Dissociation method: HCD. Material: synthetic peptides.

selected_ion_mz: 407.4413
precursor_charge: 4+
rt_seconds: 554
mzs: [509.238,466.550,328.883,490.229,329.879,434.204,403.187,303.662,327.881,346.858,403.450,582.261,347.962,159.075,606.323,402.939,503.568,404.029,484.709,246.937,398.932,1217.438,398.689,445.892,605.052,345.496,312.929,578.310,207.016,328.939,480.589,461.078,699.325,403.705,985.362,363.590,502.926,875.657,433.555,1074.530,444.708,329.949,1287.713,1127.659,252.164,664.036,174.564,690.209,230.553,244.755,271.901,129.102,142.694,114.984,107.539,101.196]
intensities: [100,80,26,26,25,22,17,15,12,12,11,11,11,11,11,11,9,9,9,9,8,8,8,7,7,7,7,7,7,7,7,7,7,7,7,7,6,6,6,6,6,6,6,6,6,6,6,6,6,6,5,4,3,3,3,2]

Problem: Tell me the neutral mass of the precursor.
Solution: A neutral mass of 1625.736 Da follows from (m/z − 1.00728) × 4.

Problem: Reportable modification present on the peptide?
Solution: Negative.

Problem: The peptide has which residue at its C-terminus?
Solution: Arginine, symbol R.

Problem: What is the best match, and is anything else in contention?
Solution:
1. TGAPHQDNAESSEKR: 98%

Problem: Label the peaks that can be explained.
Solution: 606.323 y5, 303.662 y5(2+), 403.705 y7(2+), 582.261 y10(2+), 434.204 y11(3+), 699.325 y12(2+), 466.550 y12(3+), 490.229 y13(3+), 509.238 y14(3+), 159.075 b2, 402.939 p-H2O(4+), 403.187 p-NH3(4+)

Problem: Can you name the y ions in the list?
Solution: y5, y7, y10, y11, y12, y13 and y14.

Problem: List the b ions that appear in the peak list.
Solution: b2.